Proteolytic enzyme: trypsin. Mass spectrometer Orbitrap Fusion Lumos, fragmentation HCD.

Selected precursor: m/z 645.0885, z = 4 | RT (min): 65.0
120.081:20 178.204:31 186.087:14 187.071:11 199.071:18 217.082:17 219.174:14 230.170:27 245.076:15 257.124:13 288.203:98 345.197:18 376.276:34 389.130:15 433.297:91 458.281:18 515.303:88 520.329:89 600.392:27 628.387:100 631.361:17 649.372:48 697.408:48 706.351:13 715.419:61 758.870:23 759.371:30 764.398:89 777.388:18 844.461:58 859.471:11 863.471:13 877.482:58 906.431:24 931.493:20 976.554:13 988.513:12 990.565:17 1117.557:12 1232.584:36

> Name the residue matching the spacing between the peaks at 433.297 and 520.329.
Gap: 87.032 | Match: serine (S) | Residue mass: 87.032

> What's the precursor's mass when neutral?
In daltons, 2576.325, from (m/z − 1.00728) × 4.

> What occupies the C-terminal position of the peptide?
Lysine, written K.

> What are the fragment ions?
376.276 → y1 +K[TMT6plex]
433.297 → y2 +G
520.329 → y3 +S
649.372 → y4 +E
764.398 → y5 +D
877.482 → y6 +L
990.565 → y7 +I
345.197 → b1 +[TMT6plex]-D
458.281 → b2 +L
515.303 → b3 +G
628.387 → b4 +L
715.419 → b5 +S
844.461 → b6 +E
931.493 → b7 +S
988.513 → b8 +G
1117.557 → b9 +E
1232.584 → b10 +D
631.361 → y4-H2O
859.471 → y6-H2O
697.408 → b5-H2O
600.392 → a4
186.087 → NA internal
187.071 → GE internal
199.071 → SE-H2O internal
217.082 → SE internal
245.076 → ED internal
257.124 → NAA internal
389.130 → SGED internal
230.170 → cleaved tag

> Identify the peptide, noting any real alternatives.
[TMT6plex]-DLGLSESGEDVNAAILDESGK[TMT6plex]
Probability correct: 0.99

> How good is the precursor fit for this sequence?
Compared with the calculated m/z (645.0879), the error amounts to +1.0 ppm.

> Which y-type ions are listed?
y1, y2, y3, y4, y5, y6 and y7.

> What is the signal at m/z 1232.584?
What appears at m/z 1232.584 is b10, namely the first 10 residues (DLGLSESGED), charge 1+.